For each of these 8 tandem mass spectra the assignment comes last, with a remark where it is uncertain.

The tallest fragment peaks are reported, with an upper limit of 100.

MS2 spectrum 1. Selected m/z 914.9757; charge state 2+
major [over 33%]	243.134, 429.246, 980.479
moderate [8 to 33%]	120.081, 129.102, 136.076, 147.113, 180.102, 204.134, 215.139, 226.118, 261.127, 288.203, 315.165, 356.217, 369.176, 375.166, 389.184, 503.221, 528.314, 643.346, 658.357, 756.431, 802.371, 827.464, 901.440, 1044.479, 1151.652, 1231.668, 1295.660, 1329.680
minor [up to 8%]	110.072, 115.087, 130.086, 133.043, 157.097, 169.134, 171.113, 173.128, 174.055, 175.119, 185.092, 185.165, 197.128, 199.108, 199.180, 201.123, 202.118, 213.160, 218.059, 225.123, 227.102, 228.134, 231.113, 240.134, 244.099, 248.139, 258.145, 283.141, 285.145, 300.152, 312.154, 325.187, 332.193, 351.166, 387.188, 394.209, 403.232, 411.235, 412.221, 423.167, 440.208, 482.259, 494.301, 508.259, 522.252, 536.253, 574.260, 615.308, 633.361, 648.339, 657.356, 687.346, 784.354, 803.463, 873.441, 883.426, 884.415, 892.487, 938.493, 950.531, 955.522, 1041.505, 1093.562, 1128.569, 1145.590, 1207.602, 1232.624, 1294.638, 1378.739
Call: IELGSPSW[+3.9949]QALDVPQGK
Confidence: 90%
Peak identities: 129.10 -> y1-H2O, 130.09 -> y1-NH3, 147.11 -> y1, 157.10 -> int(SP-CO), 169.13 -> int(VP-CO), 171.11 -> int(LG), 185.09 -> int(SP), 197.13 -> int(VP), 204.13 -> y2, 215.14 -> a2, 225.12 -> b2-H2O, 226.12 -> int(PQ), 240.13 -> int(LGS-H2O), 243.13 -> b2, 258.15 -> int(LGS), 283.14 -> int(PQG), 312.15 -> int(DVP), 315.17 -> y3-NH3, 325.19 -> int(VPQ), 332.19 -> y3, 356.22 -> b3, 375.17 -> int(PSW[+3.9949]), 387.19 -> int(ELGS), 411.24 -> y4-H2O, 412.22 -> y4-NH3, 429.25 -> y4, 482.26 -> b5-H2O, 503.22 -> int(PSW[+3.9949]Q), 528.31 -> y5, 574.26 -> int(PSW[+3.9949]QA), 643.35 -> y6, 687.35 -> int(PSW[+3.9949]QAL), 756.43 -> y7, 827.46 -> y8, 938.49 -> y9-NH3, 955.52 -> y9, 1128.57 -> y10-NH3, 1145.59 -> y10, 1232.62 -> y11, 1329.68 -> y12

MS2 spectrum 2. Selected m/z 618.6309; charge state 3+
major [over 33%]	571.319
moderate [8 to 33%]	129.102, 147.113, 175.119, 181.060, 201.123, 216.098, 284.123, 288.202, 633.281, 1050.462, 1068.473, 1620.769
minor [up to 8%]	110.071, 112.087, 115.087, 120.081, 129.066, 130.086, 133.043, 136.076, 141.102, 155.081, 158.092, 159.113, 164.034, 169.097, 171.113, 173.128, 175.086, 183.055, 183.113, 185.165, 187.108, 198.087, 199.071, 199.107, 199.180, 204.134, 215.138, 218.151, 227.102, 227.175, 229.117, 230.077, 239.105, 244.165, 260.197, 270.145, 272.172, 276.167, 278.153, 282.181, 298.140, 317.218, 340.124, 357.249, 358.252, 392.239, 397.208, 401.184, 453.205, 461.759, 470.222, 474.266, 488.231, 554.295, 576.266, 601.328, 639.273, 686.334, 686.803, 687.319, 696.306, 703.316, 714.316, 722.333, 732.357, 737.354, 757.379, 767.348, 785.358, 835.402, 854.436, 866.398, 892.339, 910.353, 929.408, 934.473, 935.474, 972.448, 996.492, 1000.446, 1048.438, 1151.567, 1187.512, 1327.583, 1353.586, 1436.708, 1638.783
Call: SQW[+15.9949]ERPEAPADPGEIR
Confidence: 85%
Peak identities: 112.09 -> immonium R-NH3, 141.10 -> int(AP-CO), 155.08 -> int(PG), 158.09 -> y1-NH3, 169.10 -> int(AP), 175.12 -> y1, 198.09 -> b2-H2O, 199.07 -> b2-NH3, 199.11 -> int(PE-CO), 216.10 -> b2, 227.10 -> int(PE), 284.12 -> int(PAD), 288.20 -> y2, 298.14 -> int(PEA), 397.21 -> int(PGEI), 474.27 -> y4, 554.30 -> y5-NH3, 571.32 -> y5, 633.28 -> b11-H2O²⁺, 703.32 -> b5, 757.38 -> y7, 854.44 -> y8, 929.41 -> b7, 972.45 -> a8, 1000.45 -> b8, 1151.57 -> y11, 1436.71 -> y13, 1620.77 -> y14-H2O, 1638.78 -> y14

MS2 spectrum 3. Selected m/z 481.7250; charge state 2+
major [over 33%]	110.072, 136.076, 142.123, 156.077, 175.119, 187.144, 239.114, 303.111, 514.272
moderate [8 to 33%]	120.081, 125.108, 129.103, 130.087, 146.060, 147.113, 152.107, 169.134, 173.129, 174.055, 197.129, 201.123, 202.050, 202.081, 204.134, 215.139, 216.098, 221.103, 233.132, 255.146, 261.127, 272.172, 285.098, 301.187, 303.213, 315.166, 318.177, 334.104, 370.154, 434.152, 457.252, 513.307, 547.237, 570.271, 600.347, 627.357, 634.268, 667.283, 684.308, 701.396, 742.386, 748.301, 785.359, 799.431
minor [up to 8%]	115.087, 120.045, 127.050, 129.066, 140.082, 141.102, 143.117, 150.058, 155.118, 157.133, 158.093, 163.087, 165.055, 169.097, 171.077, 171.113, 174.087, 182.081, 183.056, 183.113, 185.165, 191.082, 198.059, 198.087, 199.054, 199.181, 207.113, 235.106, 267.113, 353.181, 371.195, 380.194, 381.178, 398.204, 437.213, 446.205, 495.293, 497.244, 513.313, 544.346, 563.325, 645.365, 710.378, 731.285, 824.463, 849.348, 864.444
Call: LTNSLMM[+15.9949]H
Confidence: 98%
Peak identities: 110.07 -> immonium H, 156.08 -> y1, 187.14 -> a2, 197.13 -> b2-H2O, 215.14 -> b2, 239.11 -> y2-CH4SO, 301.19 -> a3, 303.11 -> y2, 315.17 -> int(NSL), 370.15 -> y3-CH4SO, 398.20 -> b4-H2O, 434.15 -> y3, 446.21 -> int(NSLM), 547.24 -> y4, 570.27 -> y5-CH4SO, 634.27 -> y5, 684.31 -> y6-CH4SO, 731.29 -> y6-NH3, 748.30 -> y6, 785.36 -> y7-CH4SO, 849.35 -> y7

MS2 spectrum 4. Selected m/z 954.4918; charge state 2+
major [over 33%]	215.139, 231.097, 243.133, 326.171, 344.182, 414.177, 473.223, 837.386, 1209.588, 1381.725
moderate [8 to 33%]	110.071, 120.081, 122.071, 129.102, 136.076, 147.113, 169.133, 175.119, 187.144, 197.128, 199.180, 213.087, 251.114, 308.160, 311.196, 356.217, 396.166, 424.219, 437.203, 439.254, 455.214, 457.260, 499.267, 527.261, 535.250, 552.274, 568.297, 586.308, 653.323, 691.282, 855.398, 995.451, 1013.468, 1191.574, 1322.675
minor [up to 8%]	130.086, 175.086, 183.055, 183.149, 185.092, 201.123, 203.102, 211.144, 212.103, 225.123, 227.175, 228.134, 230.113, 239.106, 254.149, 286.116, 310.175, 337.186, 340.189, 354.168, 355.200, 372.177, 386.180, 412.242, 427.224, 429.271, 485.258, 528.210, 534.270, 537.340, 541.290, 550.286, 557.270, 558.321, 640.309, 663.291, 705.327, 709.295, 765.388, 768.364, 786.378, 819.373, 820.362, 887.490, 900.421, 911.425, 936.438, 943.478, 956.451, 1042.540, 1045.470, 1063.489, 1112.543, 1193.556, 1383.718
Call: IEITELPVGTW[+15.9949]TQNYK
Confidence: 75%
Peak identities: 129.10 -> y1-H2O, 130.09 -> y1-NH3, 136.08 -> immonium Y, 147.11 -> y1, 169.13 -> int(PV-CO), 183.15 -> int(LP-CO), 197.13 -> int(PV), 203.10 -> int(TE-CO), 211.14 -> int(LP), 212.10 -> int(TQ-H2O), 213.09 -> int(TE-H2O), 215.14 -> a2, 225.12 -> b2-H2O, 230.11 -> int(TQ), 231.10 -> int(TE), 243.13 -> b2, 254.15 -> int(PVG), 310.18 -> y2, 326.17 -> int(EIT-H2O), 340.19 -> int(ELP), 344.18 -> int(EIT), 355.20 -> int(PVGT), 356.22 -> b3, 424.22 -> y3, 439.25 -> b4-H2O, 473.22 -> int(EITE), 534.27 -> y4-H2O, 535.25 -> y4-NH3, 552.27 -> y4, 557.27 -> int(PVGTW[+15.9949]), 568.30 -> b5-H2O, 586.31 -> b5, 653.32 -> y5, 768.36 -> y13-NH3²⁺, 837.39 -> y6-H2O, 855.40 -> y6, 956.45 -> y7, 995.45 -> y8-H2O, 1013.47 -> y8, 1112.54 -> y9, 1191.57 -> y10-H2O, 1209.59 -> y10, 1322.68 -> y11

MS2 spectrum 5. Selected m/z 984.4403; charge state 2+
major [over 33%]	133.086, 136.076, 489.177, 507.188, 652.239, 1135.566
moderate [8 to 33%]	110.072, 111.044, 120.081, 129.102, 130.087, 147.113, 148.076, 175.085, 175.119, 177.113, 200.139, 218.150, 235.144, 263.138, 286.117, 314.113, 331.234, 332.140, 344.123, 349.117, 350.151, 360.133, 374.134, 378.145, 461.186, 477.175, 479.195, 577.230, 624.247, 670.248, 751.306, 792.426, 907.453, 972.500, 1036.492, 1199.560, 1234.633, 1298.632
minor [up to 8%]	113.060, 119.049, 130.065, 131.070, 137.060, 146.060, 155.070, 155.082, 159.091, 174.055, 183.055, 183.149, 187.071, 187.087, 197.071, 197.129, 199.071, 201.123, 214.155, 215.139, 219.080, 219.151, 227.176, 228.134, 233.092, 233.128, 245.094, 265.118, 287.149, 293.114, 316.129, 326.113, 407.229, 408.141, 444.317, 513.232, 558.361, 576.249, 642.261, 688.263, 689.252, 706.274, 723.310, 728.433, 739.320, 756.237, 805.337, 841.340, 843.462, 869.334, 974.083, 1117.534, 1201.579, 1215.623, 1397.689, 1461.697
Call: [+27.9949]-YWEYVYEDSM[+15.9949]NLIAK
Confidence: 80%
Peak identities: 129.10 -> y1-H2O, 130.09 -> y1-NH3, 136.08 -> immonium Y, 147.11 -> y1, 159.09 -> immonium W, 200.14 -> y2-H2O, 201.12 -> y2-NH3, 218.15 -> y2, 219.15 -> y2 iso1, 227.18 -> int(LI), 228.13 -> int(NL), 235.14 -> int(YV-CO), 263.14 -> int(YV), 265.12 -> int(EY-CO), 293.11 -> int(EY), 316.13 -> int(WE), 331.23 -> y3, 349.12 -> int(SM[+15.9949]N), 350.15 -> a2, 360.13 -> b2-H2O, 378.15 -> b2, 408.14 -> int(YED), 444.32 -> y4, 479.20 -> a3, 489.18 -> b3-H2O, 507.19 -> b3, 558.36 -> y5, 652.24 -> b4-H2O, 670.25 -> b4, 728.43 -> y7-CH4SO, 751.31 -> b5-H2O, 792.43 -> y7, 843.46 -> y8-CH4SO, 907.45 -> y8, 972.50 -> y9-CH4SO, 1036.49 -> y9, 1135.57 -> y10-CH4SO, 1199.56 -> y10, 1234.63 -> y11-CH4SO, 1298.63 -> y11, 1397.69 -> y12-CH4SO, 1461.70 -> y12

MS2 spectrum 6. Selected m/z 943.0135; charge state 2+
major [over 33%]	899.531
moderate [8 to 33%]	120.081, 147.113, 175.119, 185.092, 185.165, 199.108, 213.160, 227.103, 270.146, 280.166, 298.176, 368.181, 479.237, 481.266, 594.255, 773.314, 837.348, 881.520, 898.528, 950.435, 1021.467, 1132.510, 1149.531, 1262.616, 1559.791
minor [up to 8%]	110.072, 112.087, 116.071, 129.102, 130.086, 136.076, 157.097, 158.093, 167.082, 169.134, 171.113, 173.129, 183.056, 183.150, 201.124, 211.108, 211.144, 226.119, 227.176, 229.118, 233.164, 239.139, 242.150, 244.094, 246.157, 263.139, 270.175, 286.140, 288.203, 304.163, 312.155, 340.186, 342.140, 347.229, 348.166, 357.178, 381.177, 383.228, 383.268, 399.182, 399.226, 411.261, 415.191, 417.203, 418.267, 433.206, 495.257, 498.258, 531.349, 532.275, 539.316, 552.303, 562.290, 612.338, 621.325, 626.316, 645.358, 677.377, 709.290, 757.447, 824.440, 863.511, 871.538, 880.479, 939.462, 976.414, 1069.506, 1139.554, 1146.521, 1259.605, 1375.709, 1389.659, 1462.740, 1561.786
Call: LVLPSLLQALQDDNW[+3.9949]R
Confidence: 90%
Peak identities: 112.09 -> immonium R-NH3, 158.09 -> y1-NH3, 175.12 -> y1, 185.17 -> a2, 213.16 -> b2, 280.17 -> int(LPS-H2O), 298.18 -> int(LPS), 348.17 -> y2-NH3, 357.18 -> int(LQD), 411.26 -> int(LPSL), 479.24 -> y3, 539.32 -> int(PSLLQ), 709.29 -> y5, 837.35 -> y6, 950.44 -> y7, 1021.47 -> y8, 1132.51 -> y9-NH3, 1149.53 -> y9, 1262.62 -> y10, 1375.71 -> y11, 1462.74 -> y12, 1559.79 -> y13

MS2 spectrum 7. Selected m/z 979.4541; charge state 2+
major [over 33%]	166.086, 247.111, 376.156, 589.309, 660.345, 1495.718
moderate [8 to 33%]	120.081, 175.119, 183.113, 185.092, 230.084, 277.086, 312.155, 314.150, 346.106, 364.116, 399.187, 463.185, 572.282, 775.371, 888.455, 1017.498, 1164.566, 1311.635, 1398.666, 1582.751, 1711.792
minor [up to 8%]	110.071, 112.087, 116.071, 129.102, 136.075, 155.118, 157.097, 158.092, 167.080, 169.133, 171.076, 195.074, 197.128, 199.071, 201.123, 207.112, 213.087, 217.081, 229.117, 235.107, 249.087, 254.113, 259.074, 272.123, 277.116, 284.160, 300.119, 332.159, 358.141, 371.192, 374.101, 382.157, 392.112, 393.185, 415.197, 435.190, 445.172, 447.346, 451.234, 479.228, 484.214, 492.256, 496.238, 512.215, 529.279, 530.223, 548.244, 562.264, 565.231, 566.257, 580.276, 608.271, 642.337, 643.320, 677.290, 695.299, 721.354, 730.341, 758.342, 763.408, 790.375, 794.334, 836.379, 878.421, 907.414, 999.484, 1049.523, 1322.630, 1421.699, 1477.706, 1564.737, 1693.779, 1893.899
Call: VM[+15.9949]ESPSFFELDAPVW[+31.9898]R
Confidence: 90%
Peak identities: 112.09 -> immonium R-NH3, 120.08 -> immonium F, 157.10 -> int(SP-CO), 158.09 -> y1-NH3, 167.08 -> int(SP-H2O), 169.13 -> int(PV-CO), 175.12 -> y1, 183.11 -> b2-CH4SO, 185.09 -> int(SP), 197.13 -> int(PV), 199.07 -> int(ES-H2O), 201.12 -> int(LD-CO), 207.11 -> int(SF-CO), 217.08 -> int(ES), 229.12 -> int(LD), 235.11 -> int(SF), 247.11 -> b2, 254.11 -> int(SPS-H2O), 259.07 -> int(M[+15.9949]E-H2O), 272.12 -> int(SPS), 277.09 -> int(M[+15.9949]E), 277.12 -> int(FE), 312.16 -> b3-CH4SO, 314.15 -> int(PSF-H2O), 332.16 -> int(PSF), 346.11 -> int(M[+15.9949]ES-H2O), 358.14 -> b3-H2O, 364.12 -> int(M[+15.9949]ES), 376.16 -> b3, 393.19 -> y2, 399.19 -> b4-CH4SO, 415.20 -> int(PVW[+31.9898]), 435.19 -> a4, 445.17 -> b4-H2O, 463.19 -> b4, 479.23 -> int(PSFF), 492.26 -> y3, 496.24 -> b5-CH4SO, 572.28 -> y4-NH3, 589.31 -> y4, 608.27 -> int(PSFFE), 643.32 -> y5-NH3, 660.35 -> y5, 721.35 -> int(PSFFEL), 730.34 -> b7-CH4SO, 758.34 -> y6-NH3, 775.37 -> y6, 794.33 -> b7, 888.46 -> y7, 999.48 -> y8-H2O, 1017.50 -> y8, 1164.57 -> y9, 1311.64 -> y10, 1398.67 -> y11, 1477.71 -> y12-H2O, 1495.72 -> y12, 1564.74 -> y13-H2O, 1582.75 -> y13, 1693.78 -> y14-H2O, 1711.79 -> y14

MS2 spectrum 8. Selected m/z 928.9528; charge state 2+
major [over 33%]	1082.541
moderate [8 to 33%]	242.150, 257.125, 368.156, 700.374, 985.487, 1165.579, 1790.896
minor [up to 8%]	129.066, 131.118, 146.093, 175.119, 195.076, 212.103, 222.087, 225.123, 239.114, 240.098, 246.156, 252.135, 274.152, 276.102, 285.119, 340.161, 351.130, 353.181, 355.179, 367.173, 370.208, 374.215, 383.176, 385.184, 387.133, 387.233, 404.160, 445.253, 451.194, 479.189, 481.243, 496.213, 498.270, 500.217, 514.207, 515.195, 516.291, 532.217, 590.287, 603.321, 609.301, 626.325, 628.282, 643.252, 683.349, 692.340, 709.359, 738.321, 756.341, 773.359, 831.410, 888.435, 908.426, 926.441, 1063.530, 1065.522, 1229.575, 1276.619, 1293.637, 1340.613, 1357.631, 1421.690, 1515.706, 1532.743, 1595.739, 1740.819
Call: IQQQQM[+15.9949]PPGMPSAAQAR picked at isotope +2
Confidence: 99%
Peak identities: 175.12 -> y1, 225.12 -> b2-NH3, 242.15 -> b2, 246.16 -> y2, 252.14 -> int(PPG), 257.13 -> int(QQ), 276.10 -> int(QM[+15.9949]), 353.18 -> b3-NH3, 370.21 -> b3, 374.22 -> y3, 383.18 -> int(PPGM), 385.18 -> int(QQQ), 404.16 -> int(QQM[+15.9949]), 445.25 -> y4, 481.24 -> b4-NH3, 498.27 -> b4, 516.29 -> y5, 532.22 -> int(QQQM[+15.9949]), 603.32 -> y6, 609.30 -> b5-NH3, 626.33 -> b5, 683.35 -> y7-NH3, 700.37 -> y7, 709.36 -> b6-CH4SO, 756.34 -> b6-NH3, 773.36 -> b6, 831.41 -> y8, 888.44 -> y9, 985.49 -> y10, 1065.52 -> y11-NH3, 1082.54 -> y11, 1165.58 -> y12-CH4SO, 1229.58 -> y12, 1293.64 -> y13-CH4SO, 1340.61 -> y13-NH3, 1357.63 -> y13, 1421.69 -> y14-CH4SO, 1595.74 -> y15-H2O

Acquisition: Species in the dataset: Spodoptera frugiperda and Trichoplusia ni. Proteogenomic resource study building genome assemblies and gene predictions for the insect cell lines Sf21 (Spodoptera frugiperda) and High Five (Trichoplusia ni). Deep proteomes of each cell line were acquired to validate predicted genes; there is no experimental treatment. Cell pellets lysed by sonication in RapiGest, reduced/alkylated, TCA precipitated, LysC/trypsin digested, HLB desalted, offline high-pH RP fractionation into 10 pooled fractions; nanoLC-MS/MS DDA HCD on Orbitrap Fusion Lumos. Protease: trypsin. Charge deconvolution was applied to those fragments whose charge was readable.